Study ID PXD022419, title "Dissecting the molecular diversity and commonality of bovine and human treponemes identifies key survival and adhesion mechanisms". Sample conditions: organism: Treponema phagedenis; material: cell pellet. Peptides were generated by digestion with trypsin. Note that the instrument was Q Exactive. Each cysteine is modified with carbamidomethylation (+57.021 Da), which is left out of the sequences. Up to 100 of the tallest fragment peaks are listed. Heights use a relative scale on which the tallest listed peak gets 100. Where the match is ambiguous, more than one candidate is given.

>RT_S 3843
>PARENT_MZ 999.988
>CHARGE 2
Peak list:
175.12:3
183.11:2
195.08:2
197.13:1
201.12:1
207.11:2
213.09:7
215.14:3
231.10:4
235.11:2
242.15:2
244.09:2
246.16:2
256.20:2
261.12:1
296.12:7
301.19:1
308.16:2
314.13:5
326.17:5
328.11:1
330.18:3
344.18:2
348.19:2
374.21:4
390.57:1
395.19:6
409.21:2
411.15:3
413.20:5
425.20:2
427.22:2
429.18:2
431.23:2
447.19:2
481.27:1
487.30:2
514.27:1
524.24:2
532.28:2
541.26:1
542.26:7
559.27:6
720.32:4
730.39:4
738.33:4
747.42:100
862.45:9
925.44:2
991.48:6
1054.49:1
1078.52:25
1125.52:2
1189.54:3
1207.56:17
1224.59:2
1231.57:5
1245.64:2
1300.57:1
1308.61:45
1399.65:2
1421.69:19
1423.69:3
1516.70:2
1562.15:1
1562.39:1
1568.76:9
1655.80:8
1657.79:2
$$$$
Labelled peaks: {"y1": 175.12, "internal IS-H2O": 183.11, "internal TI-H2O": 197.13, "internal IS": 201.12, "internal SF-CO": 207.11, "b2-H2O": 213.09, "internal TI": 215.14, "b2": 231.10, "internal SF": 235.11, "internal LQ": 242.15, "y2": 246.16, "internal PY": 261.12, "b3-H2O": 326.17, "internal ISF-H2O": 330.18, "b3": 344.18, "internal ISF": 348.19, "y3": 374.21, "b4-H2O": 413.20, "y4": 487.30, "y6-NH3": 730.39, "y6": 747.42, "y7": 862.45, "y8": 991.48, "y9": 1078.52, "y10-H2O": 1189.54, "y10": 1207.56, "y11": 1308.61, "y12": 1421.69, "y13": 1568.76, "y14": 1655.80}
Peptide call: ETISFLTESEDPYLQAR
P(correct): 99%
PTMs: none | Chemical formula: C88H135N21O32 | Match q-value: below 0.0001 | Protein: Phosphoenolpyruvate-protein phosphotransferase (ptsP, A0A0B7H0V0) | Residues: 114-130 | Precursor neutral mass: 1997.961 Da | Order taken from the database: E1-T2, P12-Y13